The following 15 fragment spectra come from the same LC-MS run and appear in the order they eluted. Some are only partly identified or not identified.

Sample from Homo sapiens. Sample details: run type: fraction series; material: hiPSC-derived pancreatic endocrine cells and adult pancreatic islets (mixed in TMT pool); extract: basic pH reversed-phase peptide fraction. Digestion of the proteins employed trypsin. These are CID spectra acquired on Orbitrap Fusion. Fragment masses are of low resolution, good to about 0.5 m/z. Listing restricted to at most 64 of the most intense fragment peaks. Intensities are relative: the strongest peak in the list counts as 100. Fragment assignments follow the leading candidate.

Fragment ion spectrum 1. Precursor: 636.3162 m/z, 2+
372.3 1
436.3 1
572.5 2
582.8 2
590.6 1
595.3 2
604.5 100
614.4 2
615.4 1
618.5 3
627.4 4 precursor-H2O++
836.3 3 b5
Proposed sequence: [TMT6plex]-QTTFEGGM[Oxidation]R (prob. 60%) or something unlisted (prob. 40%)

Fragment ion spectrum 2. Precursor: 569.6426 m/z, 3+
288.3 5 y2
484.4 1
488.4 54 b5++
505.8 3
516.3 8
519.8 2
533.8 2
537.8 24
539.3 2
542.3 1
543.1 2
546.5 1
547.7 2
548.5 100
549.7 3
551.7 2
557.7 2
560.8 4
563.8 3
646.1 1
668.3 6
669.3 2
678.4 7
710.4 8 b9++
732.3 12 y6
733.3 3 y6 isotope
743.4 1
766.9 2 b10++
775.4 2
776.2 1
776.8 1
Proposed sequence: [TMT6plex]-EK[TMT6plex]GSDPAM[Oxidation]ELR (prob. 90%)

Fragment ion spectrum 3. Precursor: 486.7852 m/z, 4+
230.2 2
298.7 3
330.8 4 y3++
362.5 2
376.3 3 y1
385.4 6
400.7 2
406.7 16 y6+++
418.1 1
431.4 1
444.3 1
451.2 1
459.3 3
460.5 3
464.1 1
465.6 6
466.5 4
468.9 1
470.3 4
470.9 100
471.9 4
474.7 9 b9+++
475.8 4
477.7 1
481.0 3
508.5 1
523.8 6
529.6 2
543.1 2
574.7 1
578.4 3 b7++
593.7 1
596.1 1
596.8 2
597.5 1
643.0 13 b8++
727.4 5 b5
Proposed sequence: [TMT6plex]-LTPADK[TMT6plex]AEHM[Oxidation]K[TMT6plex] (prob. 99%)

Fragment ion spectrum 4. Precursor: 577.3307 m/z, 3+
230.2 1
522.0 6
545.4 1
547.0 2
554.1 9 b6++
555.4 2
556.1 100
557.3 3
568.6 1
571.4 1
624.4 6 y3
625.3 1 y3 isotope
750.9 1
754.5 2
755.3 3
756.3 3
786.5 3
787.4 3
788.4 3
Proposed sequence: [TMT6plex]-AM[Oxidation]GK[TMT6plex]EDFTK[TMT6plex] (prob. 60%) or something unlisted (prob. 40%)

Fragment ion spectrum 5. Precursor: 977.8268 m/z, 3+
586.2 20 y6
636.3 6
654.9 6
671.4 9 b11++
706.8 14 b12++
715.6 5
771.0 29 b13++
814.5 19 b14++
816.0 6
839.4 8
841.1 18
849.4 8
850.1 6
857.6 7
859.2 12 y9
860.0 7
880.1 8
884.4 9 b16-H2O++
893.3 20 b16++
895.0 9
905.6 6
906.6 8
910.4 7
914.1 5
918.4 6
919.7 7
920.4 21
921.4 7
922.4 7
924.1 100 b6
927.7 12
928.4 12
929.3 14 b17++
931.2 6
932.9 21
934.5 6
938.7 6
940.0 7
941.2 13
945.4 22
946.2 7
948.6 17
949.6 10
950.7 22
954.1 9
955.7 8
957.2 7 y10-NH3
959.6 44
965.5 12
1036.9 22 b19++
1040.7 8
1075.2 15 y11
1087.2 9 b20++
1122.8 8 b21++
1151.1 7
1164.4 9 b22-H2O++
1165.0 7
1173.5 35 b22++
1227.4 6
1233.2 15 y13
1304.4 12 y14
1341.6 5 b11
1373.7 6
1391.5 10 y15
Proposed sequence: [TMT6plex]-LRAPEQSSTAAAQSASATDTATPGAADR (prob. 90%)

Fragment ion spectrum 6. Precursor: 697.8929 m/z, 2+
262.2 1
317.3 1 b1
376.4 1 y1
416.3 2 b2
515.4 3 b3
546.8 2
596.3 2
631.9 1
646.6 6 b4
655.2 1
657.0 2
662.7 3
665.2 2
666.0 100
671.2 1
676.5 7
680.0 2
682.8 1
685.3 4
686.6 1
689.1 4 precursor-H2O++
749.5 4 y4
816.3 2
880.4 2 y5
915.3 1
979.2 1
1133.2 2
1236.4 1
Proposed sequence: [TMT6plex]-SVVMPM[Oxidation]EK[TMT6plex] (prob. 90%)

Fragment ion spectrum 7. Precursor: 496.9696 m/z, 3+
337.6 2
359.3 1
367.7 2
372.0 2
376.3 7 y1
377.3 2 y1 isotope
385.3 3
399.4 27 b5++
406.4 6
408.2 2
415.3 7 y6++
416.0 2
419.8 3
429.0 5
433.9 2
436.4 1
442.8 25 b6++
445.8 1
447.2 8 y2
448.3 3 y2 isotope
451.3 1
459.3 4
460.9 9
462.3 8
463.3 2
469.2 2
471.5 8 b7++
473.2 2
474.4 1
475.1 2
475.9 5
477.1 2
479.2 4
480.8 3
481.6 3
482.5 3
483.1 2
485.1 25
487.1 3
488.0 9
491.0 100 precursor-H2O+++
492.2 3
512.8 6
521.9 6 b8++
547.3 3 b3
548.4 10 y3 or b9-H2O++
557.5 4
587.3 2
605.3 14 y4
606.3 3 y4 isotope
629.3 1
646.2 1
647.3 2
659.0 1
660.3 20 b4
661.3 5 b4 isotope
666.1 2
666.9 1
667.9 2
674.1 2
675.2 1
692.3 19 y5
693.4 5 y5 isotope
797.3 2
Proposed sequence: [TMT6plex]-LGFLHSGTAK[TMT6plex] (prob. 99%)

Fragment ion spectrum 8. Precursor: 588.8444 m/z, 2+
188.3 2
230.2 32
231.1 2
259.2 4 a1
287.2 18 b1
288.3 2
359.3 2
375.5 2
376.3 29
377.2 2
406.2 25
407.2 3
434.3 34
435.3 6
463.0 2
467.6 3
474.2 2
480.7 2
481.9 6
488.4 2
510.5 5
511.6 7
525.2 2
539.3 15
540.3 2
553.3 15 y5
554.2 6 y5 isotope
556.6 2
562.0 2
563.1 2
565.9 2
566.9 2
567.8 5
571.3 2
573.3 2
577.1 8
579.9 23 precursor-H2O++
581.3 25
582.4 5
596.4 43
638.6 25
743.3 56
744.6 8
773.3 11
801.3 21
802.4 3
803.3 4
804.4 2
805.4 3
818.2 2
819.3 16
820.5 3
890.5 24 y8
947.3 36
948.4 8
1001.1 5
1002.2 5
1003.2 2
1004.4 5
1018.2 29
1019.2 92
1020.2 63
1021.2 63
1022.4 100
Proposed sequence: [TMT6plex]-GSHLAAHVR (prob. 70%) or something unlisted (prob. 30%)

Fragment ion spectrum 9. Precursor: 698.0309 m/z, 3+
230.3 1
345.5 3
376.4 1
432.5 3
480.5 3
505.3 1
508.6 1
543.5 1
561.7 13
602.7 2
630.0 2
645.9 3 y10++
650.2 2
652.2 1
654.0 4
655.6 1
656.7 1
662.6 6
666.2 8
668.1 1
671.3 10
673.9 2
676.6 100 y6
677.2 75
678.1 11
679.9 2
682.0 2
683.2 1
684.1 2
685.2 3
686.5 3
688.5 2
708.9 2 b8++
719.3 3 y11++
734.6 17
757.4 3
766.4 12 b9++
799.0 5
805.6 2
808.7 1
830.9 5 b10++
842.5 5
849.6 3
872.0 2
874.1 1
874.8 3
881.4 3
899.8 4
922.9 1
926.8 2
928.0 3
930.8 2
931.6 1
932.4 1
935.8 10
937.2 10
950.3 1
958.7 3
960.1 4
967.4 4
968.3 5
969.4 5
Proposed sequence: [TMT6plex]-DYM[Oxidation]FSGLK[TMT6plex]DETVGR (prob. 99%)

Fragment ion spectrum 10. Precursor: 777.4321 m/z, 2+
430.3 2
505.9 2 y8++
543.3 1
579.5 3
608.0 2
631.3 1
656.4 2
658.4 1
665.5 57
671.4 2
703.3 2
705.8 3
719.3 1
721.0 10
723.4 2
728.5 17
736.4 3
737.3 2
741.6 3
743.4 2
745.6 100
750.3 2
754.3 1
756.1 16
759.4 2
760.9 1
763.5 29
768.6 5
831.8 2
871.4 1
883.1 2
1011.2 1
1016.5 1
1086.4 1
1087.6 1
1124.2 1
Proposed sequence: [TMT6plex]-TVIQSLTM[Oxidation]YPR (prob. 90%)

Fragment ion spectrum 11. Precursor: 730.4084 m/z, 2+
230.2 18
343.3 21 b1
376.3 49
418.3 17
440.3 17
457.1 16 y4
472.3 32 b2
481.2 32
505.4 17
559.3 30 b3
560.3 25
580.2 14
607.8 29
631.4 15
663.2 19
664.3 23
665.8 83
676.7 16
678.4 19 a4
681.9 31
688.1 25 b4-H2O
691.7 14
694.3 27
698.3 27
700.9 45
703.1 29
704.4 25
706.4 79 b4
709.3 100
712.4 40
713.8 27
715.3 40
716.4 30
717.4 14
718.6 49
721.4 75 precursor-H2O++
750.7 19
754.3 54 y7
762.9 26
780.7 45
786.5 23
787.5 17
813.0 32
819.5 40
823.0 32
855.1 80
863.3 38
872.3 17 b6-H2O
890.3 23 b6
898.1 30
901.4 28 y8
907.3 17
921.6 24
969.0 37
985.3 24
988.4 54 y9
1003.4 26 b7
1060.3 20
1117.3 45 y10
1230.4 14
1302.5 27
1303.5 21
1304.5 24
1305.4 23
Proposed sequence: [TMT6plex]-LESFPSIGPQR (prob. 99%)

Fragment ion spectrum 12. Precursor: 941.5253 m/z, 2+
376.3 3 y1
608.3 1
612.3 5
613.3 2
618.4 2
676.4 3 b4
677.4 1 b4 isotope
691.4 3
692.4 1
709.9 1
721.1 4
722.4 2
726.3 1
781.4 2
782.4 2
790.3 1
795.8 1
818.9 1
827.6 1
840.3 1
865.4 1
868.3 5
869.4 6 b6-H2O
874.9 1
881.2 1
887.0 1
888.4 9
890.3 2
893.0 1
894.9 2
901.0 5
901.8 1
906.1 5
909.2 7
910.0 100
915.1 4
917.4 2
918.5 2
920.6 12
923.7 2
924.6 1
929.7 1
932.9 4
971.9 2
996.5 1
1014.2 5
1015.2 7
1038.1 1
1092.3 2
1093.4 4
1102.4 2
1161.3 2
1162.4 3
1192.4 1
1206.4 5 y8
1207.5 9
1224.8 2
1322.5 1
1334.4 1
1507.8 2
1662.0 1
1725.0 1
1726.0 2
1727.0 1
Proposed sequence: [TMT6plex]-ALM[Oxidation]DNPTLYLEK[TMT6plex] (prob. 90%)

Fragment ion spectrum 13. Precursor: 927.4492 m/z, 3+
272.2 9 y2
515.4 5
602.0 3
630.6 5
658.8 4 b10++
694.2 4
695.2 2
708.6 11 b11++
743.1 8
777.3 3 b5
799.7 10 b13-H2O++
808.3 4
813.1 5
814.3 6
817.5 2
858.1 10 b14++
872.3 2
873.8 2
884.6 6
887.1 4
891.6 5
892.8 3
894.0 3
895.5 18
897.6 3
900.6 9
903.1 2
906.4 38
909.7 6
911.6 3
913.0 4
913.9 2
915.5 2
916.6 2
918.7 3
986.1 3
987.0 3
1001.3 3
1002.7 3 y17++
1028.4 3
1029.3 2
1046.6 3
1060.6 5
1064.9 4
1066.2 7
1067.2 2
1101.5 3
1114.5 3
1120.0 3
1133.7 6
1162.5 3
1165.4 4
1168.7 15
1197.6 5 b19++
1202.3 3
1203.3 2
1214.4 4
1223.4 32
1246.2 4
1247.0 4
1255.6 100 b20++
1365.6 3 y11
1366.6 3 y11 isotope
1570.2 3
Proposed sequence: [TMT6plex]-IGDYVQC[Carbamidomethyl]HGGVSLVEQM[Oxidation]FQDPR (prob. 99%)

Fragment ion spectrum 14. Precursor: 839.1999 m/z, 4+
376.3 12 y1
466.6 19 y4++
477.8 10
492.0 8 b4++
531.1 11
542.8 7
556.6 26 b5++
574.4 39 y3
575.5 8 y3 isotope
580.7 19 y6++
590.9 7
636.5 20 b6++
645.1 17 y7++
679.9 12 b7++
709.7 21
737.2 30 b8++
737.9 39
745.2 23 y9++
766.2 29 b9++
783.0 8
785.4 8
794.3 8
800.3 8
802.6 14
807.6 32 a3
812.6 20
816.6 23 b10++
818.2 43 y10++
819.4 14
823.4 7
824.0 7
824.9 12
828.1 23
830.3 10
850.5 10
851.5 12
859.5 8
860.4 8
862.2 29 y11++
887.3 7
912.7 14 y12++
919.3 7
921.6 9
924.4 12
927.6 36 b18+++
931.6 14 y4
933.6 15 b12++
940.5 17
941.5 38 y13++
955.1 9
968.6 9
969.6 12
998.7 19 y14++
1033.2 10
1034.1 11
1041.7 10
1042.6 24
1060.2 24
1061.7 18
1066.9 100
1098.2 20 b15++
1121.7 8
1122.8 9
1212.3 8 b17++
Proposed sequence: [TMT6plex]-K[TMT6plex]FTFEC[Carbamidomethyl]SDGTSFAEEVEK[TMT6plex]PTK[TMT6plex] (prob. 99%)

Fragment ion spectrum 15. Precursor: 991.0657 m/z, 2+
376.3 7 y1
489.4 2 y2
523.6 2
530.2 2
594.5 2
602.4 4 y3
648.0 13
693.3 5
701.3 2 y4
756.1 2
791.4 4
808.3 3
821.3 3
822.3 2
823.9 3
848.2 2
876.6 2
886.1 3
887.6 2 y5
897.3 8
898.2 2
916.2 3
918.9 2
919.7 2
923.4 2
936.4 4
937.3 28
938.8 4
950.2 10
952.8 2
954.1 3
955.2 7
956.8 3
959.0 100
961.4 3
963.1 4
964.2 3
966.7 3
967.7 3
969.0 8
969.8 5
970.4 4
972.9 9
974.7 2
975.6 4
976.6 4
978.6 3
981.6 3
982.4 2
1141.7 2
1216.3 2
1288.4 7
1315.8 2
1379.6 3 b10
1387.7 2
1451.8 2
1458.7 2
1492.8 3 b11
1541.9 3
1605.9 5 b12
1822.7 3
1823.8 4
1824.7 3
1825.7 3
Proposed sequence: [TMT6plex]-LM[Oxidation]TSSTNNWVLIK[TMT6plex] (prob. 90%)